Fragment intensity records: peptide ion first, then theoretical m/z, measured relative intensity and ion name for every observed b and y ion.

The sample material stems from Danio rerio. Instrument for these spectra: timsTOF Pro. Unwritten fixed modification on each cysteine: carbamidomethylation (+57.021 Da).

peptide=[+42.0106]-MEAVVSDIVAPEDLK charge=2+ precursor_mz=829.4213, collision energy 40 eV
- (260.197 : 14) [y2]
- (303.101 : 100) [b2]
- (374.138 : 76) [b3]
- (375.224 : 21) [y3]
- (473.206 : 50) [b4]
- (504.266 : 5) [y4]
- (572.275 : 38) [b5]
- (601.319 : 43) [y5]
- (659.307 : 19) [b6]
- (672.356 : 21) [y6]
- (771.425 : 22) [y7]
- (774.334 : 20) [b7]
- (884.509 : 17) [y8]
- (887.418 : 5) [b8]
- (999.536 : 27) [y9]
- (1086.568 : 13) [y10]
- (1185.636 : 22) [y11]
- (1284.705 : 5) [y12]

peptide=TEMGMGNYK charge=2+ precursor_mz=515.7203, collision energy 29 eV
- (231.098 : 6) [b2]
- (310.176 : 19) [y2]
- (362.138 : 9) [b3]
- (419.159 : 7) [b4]
- (424.219 : 10) [y3]
- (481.241 : 18) [y4]
- (612.281 : 22) [y5]
- (669.302 : 24) [y6]
- (721.264 : 4) [b7]
- (800.343 : 100) [y7]
- (929.386 : 10) [y8]

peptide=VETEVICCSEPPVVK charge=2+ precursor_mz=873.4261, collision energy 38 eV
- (229.118 : 27) [b2]
- (246.181 : 23) [y2]
- (330.166 : 48) [b3]
- (345.250 : 7) [y3]
- (442.302 : 28) [y4]
- (459.209 : 100) [b4]
- (539.355 : 49) [y5]
- (558.277 : 20) [b5]
- (668.398 : 7) [y6]
- (671.361 : 14) [b6]
- (755.430 : 20) [y7]
- (831.392 : 5) [b7]
- (915.460 : 14) [y8]
- (991.422 : 6) [b8]
- (1075.491 : 13) [y9]
- (1078.454 : 14) [b9]
- (1188.575 : 19) [y10]
- (1207.497 : 5) [b10]
- (1287.644 : 41) [y11]

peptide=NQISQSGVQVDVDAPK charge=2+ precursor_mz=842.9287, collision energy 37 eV
- (243.109 : 61) [b2]
- (244.166 : 31) [y2]
- (315.203 : 20) [y3]
- (356.193 : 100) [b3]
- (430.230 : 14) [y4]
- (443.225 : 45) [b4]
- (529.298 : 27) [y5]
- (571.283 : 20) [b5]
- (644.325 : 44) [y6]
- (658.315 : 50) [b6]
- (715.337 : 21) [b7]
- (743.393 : 14) [y7]
- (814.405 : 14) [b8]
- (871.452 : 28) [y8]
- (942.464 : 11) [b9]
- (970.520 : 7) [y9]
- (1027.542 : 10) [y10]
- (1041.532 : 8) [b10]
- (1114.574 : 18) [y11]
- (1156.559 : 3) [b11]
- (1242.632 : 4) [y12]
- (1255.628 : 3) [b12]
- (1329.664 : 8) [y13]
- (1442.749 : 11) [y14]

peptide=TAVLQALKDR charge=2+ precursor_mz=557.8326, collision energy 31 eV
- (272.160 : 31) [b3]
- (290.146 : 3) [y2]
- (385.245 : 13) [b4]
- (418.241 : 15) [y3]
- (513.303 : 38) [b5]
- (531.325 : 24) [y4]
- (584.340 : 12) [b6]
- (602.362 : 77) [y5]
- (730.421 : 100) [y6]
- (843.505 : 87) [y7]
- (942.573 : 31) [y8]
- (1013.610 : 6) [y9]